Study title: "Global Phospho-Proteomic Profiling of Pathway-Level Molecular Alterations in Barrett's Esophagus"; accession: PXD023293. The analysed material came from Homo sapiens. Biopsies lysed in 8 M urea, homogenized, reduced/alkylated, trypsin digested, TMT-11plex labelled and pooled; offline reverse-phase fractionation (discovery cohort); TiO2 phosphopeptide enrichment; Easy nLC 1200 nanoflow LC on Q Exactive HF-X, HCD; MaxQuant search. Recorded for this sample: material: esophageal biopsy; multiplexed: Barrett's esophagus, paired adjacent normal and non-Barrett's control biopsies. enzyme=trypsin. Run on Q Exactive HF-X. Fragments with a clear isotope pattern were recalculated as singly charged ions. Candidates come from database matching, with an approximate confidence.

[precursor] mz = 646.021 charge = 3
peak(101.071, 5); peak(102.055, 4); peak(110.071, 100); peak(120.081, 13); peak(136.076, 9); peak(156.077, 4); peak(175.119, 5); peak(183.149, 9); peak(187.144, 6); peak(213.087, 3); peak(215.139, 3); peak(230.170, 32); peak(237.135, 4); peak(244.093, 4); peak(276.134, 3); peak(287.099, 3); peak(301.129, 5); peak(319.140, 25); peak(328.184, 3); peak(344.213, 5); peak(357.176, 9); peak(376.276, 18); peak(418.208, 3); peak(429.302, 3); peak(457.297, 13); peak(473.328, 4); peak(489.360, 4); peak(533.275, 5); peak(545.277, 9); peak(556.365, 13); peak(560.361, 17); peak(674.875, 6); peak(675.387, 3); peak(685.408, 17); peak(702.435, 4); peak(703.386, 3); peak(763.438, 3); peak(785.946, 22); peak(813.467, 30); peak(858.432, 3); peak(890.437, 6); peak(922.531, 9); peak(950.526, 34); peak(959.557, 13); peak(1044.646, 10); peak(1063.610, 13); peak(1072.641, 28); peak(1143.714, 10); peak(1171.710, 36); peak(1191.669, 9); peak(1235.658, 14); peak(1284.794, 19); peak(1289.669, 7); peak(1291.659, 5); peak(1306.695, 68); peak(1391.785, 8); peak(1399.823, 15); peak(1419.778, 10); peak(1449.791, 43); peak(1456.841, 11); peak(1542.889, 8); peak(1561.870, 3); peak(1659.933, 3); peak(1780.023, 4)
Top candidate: (tmt)-NLVEQHIQDIVVHY
Confidence: 0.99
Alternative assignments: none in contention
Modifications: a TMT 6/10/11-plex tag on the N-terminus
Theoretical neutral mass: 1935.0417 Da
Backbone bonds with an ion: 12 of 13
From protein: Dolichyl-diphosphooligosaccharide--protein glycosyltransferase subunit 1 (RPN1, P04843)
Location: 415-428
Organism: Homo sapiens
Peptide ends: one end was not made by the enzyme
Marked peaks: 319.140 y2; 418.208 y3; 344.213 b1; 457.297 b2; 556.365 b3; 685.408 b4; 813.467 b5; 950.526 b6; 1063.610 b7; 1191.669 b8; 1306.695 b9; 1419.778 b10; 301.129 y2-H2O; 1289.669 b9-NH3; 429.302 a2; 922.531 a6; 1391.785 a10; 237.135 int. VH; 244.093 int. QD; 328.184 int. DIV; 357.176 int. VEQ; 101.071 Imm-Q; 102.055 Imm-E; 110.071 Imm-H; 136.076 Imm-Y; 230.170 intact tag